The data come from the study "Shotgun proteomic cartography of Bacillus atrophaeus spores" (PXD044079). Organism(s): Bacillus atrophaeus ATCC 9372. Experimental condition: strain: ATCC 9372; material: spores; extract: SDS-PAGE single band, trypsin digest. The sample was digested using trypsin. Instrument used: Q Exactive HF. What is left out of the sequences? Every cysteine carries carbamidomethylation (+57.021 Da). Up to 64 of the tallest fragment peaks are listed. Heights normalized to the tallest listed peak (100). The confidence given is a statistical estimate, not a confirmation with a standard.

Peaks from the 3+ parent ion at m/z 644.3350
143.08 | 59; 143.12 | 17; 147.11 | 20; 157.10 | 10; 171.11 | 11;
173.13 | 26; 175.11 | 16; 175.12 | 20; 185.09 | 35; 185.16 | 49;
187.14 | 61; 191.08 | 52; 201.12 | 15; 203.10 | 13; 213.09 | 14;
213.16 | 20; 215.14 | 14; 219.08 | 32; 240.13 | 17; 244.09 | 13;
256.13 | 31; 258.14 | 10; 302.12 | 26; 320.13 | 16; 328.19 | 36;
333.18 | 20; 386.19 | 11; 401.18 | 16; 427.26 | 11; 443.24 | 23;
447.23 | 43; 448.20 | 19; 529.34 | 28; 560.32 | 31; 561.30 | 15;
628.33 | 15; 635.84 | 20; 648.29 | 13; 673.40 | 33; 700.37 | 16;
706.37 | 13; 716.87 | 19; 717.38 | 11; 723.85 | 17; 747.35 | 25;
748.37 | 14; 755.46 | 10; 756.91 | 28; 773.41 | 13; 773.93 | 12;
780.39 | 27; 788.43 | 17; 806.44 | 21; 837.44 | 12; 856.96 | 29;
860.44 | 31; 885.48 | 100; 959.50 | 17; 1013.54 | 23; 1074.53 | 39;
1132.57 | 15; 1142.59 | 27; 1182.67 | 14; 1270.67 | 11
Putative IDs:
1. SMTVLEKEQPDLINASR (prob. 99%)
Mods: none | Monoisotopic mass: 1929.9830 Da | Bonds covered: 13 of 16 | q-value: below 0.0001 | Taxon: Bacillus atrophaeus | Neutral mass: 1929.983 Da | Residues whose order the peaks leave open: S1-M2, N14-S16
Marked peaks:
143.08 | 59 unassigned; 143.12 | 17 unassigned; 147.11 | 20 unassigned; 157.10 | 10 unassigned; 171.11 | 11 unassigned;
173.13 | 26 unassigned; 175.11 | 16 unassigned; 175.12 | 20 y1; 185.09 | 35 unassigned; 185.16 | 49 unassigned;
187.14 | 61 unassigned; 191.08 | 52 a2; 201.12 | 15 unassigned; 203.10 | 13 unassigned; 213.09 | 14 unassigned;
213.16 | 20 unassigned; 215.14 | 14 unassigned; 219.08 | 32 b2; 240.13 | 17 unassigned; 244.09 | 13 unassigned;
256.13 | 31 unassigned; 258.14 | 10 unassigned; 302.12 | 26 b3-H2O; 320.13 | 16 b3; 328.19 | 36 unassigned;
333.18 | 20 unassigned; 386.19 | 11 unassigned; 401.18 | 16 b4-H2O; 427.26 | 11 unassigned; 443.24 | 23 y8(2+);
447.23 | 43 y4; 448.20 | 19 unassigned; 529.34 | 28 unassigned; 560.32 | 31 y5; 561.30 | 15 unassigned;
628.33 | 15 unassigned; 635.84 | 20 y11(2+); 648.29 | 13 unassigned; 673.40 | 33 y6; 700.37 | 16 y12(2+);
706.37 | 13 unassigned; 716.87 | 19 unassigned; 717.38 | 11 unassigned; 723.85 | 17 unassigned; 747.35 | 25 unassigned;
748.37 | 14 unassigned; 755.46 | 10 unassigned; 756.91 | 28 y13(2+); 773.41 | 13 unassigned; 773.93 | 12 unassigned;
780.39 | 27 unassigned; 788.43 | 17 y7; 806.44 | 21 y14(2+); 837.44 | 12 unassigned; 856.96 | 29 y15(2+);
860.44 | 31 unassigned; 885.48 | 100 y8; 959.50 | 17 unassigned; 1013.54 | 23 y9; 1074.53 | 39 unassigned;
1132.57 | 15 unassigned; 1142.59 | 27 y10; 1182.67 | 14 unassigned; 1270.67 | 11 y11
Probably mixed in: VLDVIVNEEEK [z=2] - y1 = 147.11, b2 = 213.16, b3 = 328.19, b4 = 427.26, y6 = 747.35, y7 = 860.44, y9 = 1074.53